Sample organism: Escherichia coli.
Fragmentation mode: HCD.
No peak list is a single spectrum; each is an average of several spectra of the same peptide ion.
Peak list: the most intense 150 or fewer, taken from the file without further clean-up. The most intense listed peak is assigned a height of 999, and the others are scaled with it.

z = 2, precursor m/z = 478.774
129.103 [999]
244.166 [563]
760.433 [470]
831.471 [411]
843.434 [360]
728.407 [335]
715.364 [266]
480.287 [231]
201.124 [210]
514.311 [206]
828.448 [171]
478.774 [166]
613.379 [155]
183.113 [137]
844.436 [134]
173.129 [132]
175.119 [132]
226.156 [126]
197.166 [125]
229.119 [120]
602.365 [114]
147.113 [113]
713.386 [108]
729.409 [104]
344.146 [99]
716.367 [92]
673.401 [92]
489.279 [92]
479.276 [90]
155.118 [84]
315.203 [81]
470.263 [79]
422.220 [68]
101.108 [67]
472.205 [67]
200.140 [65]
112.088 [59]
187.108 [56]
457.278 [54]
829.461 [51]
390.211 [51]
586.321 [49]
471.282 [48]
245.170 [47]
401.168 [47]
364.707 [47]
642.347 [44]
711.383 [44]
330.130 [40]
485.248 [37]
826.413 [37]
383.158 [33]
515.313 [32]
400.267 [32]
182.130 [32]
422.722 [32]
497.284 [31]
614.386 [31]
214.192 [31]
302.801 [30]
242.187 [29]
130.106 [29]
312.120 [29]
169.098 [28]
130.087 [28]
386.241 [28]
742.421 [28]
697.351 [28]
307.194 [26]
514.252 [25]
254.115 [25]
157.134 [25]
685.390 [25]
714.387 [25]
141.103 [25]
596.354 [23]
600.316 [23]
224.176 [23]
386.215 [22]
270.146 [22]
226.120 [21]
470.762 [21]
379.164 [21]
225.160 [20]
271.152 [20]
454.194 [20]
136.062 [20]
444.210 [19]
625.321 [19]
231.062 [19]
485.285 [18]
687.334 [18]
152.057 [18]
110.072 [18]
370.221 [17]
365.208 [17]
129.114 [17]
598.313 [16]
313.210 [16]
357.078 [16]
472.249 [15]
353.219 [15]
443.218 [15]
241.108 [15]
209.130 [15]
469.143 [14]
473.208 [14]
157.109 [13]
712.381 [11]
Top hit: KIEEAAAPK
Probability: 99%
Modified residues: none
Fragment matches:
147.11 → y1
244.17 → y2
315.20 → y3
386.24 → y4
457.28 → y5
586.32 → y6
715.36 → y7
828.45 → y8
242.19 → b2
642.35 → b6
713.39 → b7
129.10 → y1-H2O
130.09 → y1-NH3
226.16 → y2-H2O
697.35 → y7-H2O
224.18 → b2-H2O
225.16 → b2-NH3
353.22 → b3-H2O
625.32 → b6-NH3
101.11 → a1
214.19 → a2
685.39 → a7
470.26 → prec-NH3 2+
478.77 → prec 2+
312.12 → int EEA-H2O
330.13 → int EEA
401.17 → int EEAA
443.22 → int IEEA
130.11 → y1-H2O iso1
245.17 → y2 iso1
470.76 → prec-NH3 2+ iso1
479.28 → prec 2+ iso1
714.39 → b7 iso1
716.37 → y7 iso1
829.46 → y8 iso1